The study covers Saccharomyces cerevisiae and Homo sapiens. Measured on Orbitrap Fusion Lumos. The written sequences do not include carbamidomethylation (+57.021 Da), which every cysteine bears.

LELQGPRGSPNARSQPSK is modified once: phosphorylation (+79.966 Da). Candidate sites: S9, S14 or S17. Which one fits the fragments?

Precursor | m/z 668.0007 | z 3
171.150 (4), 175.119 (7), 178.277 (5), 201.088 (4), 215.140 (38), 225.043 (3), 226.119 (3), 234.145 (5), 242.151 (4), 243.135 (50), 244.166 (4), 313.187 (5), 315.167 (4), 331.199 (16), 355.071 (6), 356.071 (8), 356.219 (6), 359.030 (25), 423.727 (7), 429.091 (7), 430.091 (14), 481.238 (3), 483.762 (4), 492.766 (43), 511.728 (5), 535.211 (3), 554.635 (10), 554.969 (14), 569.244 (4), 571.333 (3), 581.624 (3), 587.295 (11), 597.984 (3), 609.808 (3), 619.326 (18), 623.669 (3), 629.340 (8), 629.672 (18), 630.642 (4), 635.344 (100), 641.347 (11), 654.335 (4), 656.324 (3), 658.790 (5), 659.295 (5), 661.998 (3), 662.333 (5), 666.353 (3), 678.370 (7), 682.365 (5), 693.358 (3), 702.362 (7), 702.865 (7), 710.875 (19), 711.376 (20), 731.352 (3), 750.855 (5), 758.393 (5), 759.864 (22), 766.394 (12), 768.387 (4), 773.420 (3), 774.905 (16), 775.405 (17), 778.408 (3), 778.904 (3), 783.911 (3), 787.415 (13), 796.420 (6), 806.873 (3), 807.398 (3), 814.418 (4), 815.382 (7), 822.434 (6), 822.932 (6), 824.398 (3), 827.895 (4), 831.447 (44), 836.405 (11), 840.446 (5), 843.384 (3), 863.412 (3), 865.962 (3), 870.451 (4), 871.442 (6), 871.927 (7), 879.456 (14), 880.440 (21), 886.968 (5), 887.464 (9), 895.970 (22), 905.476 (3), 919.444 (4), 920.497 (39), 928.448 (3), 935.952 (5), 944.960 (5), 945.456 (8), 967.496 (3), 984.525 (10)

The modification sits at S9, so the peptide is LELQGPRGS(ph)PNARSQPSK. Ion(s) y9^2+ at 492.766, y8 at 887.464 and y9 at 984.525: match for S9, no match for S14. Checked against y3 at 331.199, y9^2+ at 492.766 and y9 at 984.525: S9 fits, no fit for S17.

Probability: 99%
Assigned peaks:
ion	m/z
y2	234.145
y3	331.199
y7	773.420
y8	887.464
y9	984.525
y9^2+	492.766
y13^2+	731.352
y14^2+	759.864
y16^2+	880.440
y16^3+	587.295
y17^2+	944.960
b2	243.135
b3	356.219
b15^2+	836.405
b17^2+	928.448
y3-H2O	313.187
y8-NH3	870.451
y9-NH3	967.496
y9-H2O^2+	483.762
y13-H3PO4^2+	682.365
y14-H3PO4^2+	710.875
y14-H2O^2+	750.855
y15-H3PO4^2+	774.905
y15-NH3^2+	815.382
y16-H3PO4^2+	831.447
y16-NH3^2+	871.927
y17-H3PO4^2+	895.970
y17-H2O^2+	935.952
b9-H3PO4	920.497
b15-H3PO4^2+	787.415
b15-NH3^2+	827.895
b17-H3PO4^2+	879.456
b17-H2O^2+	919.444
a2	215.140
precursor-H3PO4^3+	635.344
precursor-H2O^3+	661.998
precursor-NH3^3+	662.333
internal QP	226.119
internal LQ	242.151
internal PNARSQ	654.335
y14-H3PO4^2+ isotope	711.376
y15-H3PO4^2+ isotope	775.405
y17^2+ isotope	945.456